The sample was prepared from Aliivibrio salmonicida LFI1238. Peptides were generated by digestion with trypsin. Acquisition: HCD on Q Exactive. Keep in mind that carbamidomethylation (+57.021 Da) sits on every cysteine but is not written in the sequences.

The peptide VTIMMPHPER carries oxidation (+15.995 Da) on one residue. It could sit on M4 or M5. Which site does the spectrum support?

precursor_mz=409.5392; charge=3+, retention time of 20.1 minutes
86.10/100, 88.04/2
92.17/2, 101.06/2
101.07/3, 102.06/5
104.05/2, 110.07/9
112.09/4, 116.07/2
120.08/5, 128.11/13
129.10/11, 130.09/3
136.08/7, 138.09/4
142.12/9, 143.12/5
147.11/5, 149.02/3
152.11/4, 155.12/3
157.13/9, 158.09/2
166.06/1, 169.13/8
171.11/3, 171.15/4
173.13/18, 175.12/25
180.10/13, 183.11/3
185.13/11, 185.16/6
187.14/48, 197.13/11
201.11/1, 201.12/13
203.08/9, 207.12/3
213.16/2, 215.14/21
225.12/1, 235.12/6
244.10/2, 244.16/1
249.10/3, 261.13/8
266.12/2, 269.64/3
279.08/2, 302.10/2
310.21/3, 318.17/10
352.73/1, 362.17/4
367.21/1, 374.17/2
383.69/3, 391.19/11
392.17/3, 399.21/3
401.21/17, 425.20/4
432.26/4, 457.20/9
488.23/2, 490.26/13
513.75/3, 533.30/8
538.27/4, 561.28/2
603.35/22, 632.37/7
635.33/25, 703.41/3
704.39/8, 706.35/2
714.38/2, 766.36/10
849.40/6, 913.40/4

A fit to y6 2+ at 383.69 and y6 at 766.36 is obtained with M4 and not with M5. It is on M4, making the peptide VTIM(ox)MPHPER.

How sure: 0.99
Labelled peaks: 86.10 imm. L/I | 187.14 internal TI-CO | 635.33 y5 | 175.12 y1 | 215.14 internal TI | 173.13 a2 | 401.21 y3 | 201.12 b2 | 197.13 internal TI-H2O | 766.36 y6 | 318.17 y5 2+ | 110.07 imm. H | 457.20 y7 2+ | 261.13 y4-NH3 2+ | 235.12 internal PH | 849.40 y7-CH4SO | 102.06 imm. E | 538.27 y4 | 362.17 internal TIM(ox) | 425.20 y7-CH4SO 2+ | 913.40 y7 | 112.09 imm. R-NH3 | 513.75 y8 2+ | 269.64 y4 2+ | 207.12 internal PH-CO | 183.11 b2-H2O | 392.17 internal IM(ox)M | 383.69 y6 2+ | 104.05 imm. M | 158.09 y1-NH3 | 279.08 internal M(ox)M | 201.11 y3 2+